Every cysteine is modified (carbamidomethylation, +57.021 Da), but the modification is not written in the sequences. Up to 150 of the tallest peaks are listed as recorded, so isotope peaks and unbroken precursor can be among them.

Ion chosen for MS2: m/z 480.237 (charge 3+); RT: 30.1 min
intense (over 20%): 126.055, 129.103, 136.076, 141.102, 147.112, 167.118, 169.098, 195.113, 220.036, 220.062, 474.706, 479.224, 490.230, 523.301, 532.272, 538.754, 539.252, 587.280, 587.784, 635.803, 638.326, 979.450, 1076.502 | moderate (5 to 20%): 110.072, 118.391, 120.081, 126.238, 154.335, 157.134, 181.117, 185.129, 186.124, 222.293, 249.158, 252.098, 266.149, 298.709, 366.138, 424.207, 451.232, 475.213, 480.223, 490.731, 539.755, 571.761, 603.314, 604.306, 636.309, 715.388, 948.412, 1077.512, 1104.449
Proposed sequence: APPPPPEDDGYRK (prob. 99%)
Theoretical neutral mass: 1437.6888 Da; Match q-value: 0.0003; Protein: Flightin (fln, P35554); Protein positions: 65-77; Protein's organism: Drosophila melanogaster; Measured neutral mass: 1437.689 Da; Residues whose order the peaks leave open: A1-P2, P6-D8, G10-R12
Fragment annotation: 538.754 y9^2+ | 141.102 a2 | 587.280 y10^2+ | 539.252 y9^2+ isotope | 169.098 b2 | 1076.502 y9 | 635.803 y11^2+ | 587.784 y10^2+ isotope | 979.450 y8 | 136.076 Imm-Y | 638.326 y5 | 147.112 y1 | 490.230 y8^2+ | 523.301 y4 | 129.103 y1-H2O | 195.113 int PP | 167.118 int PP-CO | 636.309 y11^2+ isotope | 1077.512 y9 isotope | 539.755 y9^2+ 2nd isotope | 266.149 b3 | 424.207 y11^3+ | 490.731 y8^2+ isotope

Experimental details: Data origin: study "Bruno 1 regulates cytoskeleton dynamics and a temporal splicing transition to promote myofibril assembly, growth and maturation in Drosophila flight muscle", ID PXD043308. The sample comes from Drosophila melanogaster. Recorded for this sample: material: flight muscle. Digestion enzyme: trypsin. Measured on Q Exactive HF (HCD).